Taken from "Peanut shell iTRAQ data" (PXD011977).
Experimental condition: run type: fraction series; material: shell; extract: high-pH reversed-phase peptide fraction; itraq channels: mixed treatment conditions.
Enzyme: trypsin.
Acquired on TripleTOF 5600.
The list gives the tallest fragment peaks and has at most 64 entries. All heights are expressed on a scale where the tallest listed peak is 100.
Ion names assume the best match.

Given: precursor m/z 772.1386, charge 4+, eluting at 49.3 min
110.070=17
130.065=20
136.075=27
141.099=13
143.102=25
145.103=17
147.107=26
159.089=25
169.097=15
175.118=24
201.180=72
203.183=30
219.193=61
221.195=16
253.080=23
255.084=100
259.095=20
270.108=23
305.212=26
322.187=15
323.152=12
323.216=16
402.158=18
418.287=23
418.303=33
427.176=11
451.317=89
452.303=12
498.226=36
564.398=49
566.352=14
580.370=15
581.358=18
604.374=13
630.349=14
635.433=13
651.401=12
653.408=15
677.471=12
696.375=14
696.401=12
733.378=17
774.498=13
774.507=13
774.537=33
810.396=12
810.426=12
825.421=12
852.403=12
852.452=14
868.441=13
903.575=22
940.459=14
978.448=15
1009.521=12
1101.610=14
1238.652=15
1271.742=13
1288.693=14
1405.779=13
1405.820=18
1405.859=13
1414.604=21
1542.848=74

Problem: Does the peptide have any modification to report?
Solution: Yes. To report: an iTRAQ 8-plex tag on the N-terminus and an iTRAQ 8-plex tag on K21.

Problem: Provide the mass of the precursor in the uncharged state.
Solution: Computed: 3084.525 Da. Method: (m/z − 1.00728) × 4.

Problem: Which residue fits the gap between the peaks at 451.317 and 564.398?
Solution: Taking the difference yields 113.081, in agreement with leucine or isoleucine (L/I), residue mass 113.084.

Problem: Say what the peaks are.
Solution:
451.317 y1
564.398 y2
774.537 y4
903.575 y5
452.303 y5²⁺
1271.742 y9
418.303 b1
581.358 b2
696.375 b3
825.421 b4
940.459 b5
1414.604 b9
270.108 int. PDG
136.075 immonium Y
159.089 immonium W
305.212 whole tag

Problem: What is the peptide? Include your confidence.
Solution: {"[iTRAQ8plex]-IYDEDEDDDWTLPDGVEPLLK[iTRAQ8plex]": "firm, 99%"}